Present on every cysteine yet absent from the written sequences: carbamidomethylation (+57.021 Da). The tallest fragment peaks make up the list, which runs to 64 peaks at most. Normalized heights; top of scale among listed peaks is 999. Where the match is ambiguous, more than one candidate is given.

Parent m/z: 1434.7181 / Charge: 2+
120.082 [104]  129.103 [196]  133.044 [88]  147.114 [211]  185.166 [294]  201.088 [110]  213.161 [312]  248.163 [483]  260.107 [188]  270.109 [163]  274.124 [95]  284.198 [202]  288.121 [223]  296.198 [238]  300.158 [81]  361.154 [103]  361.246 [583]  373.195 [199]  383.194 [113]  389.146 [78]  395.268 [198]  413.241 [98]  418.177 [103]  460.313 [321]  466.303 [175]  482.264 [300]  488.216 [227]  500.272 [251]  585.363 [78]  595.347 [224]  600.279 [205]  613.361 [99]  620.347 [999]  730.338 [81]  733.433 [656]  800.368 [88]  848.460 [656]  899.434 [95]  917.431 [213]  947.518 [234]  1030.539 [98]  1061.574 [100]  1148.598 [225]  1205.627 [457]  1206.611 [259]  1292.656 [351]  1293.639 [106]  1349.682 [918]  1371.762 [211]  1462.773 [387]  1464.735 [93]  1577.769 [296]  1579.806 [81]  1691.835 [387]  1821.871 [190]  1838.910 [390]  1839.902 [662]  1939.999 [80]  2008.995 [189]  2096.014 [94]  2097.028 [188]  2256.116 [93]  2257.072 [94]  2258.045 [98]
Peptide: LVAESICSGIFNDLGSGSNVDICVITK
Reliability: 99%
Next best: -
Error: +6.0 ppm
Peak assignments: 120.082 (imm(F)) | 129.103 (y1-H2O) | 133.044 (imm(C(cam))) | 147.114 (y1) | 185.166 (a2) | 201.088 (int. AE) | 213.161 (b2) | 248.163 (y2) | 260.107 (int. CV) | 270.109 (int. AES-H2O) | 274.124 (int. IC) | 284.198 (b3) | 288.121 (int. AES) | 300.158 (int. VAE) | 361.154 (int. SIC) | 361.246 (y3) | 373.195 (int. ICV) | 413.241 (b4) | 418.177 (int. ICSG) | 460.313 (y4) | 482.264 (b5-H2O) | 488.216 (int. VDIC) | 500.272 (b5) | 585.363 (a6) | 595.347 (b6-H2O) | 613.361 (b6) | 620.347 (y5) | 733.433 (y6) | 848.460 (y7) | 899.434 (b9-H2O) | 917.431 (b9) | 947.518 (y8) | 1030.539 (b10) | 1061.574 (y9) | 1148.598 (y10) | 1205.627 (y11) | 1292.656 (y12) | 1349.682 (y13) | 1462.773 (y14) | 1577.769 (y15) | 1691.835 (y16) | 1821.871 (y17-NH3) | 1838.910 (y17) | 1839.902 (y17+i) | 2008.995 (y19) | 2096.014 (y20) | 2097.028 (y20+i) | 2256.116 (y21)

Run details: Organism(s): Arabidopsis thaliana. Protease: trypsin. MS/MS acquired on Q Exactive.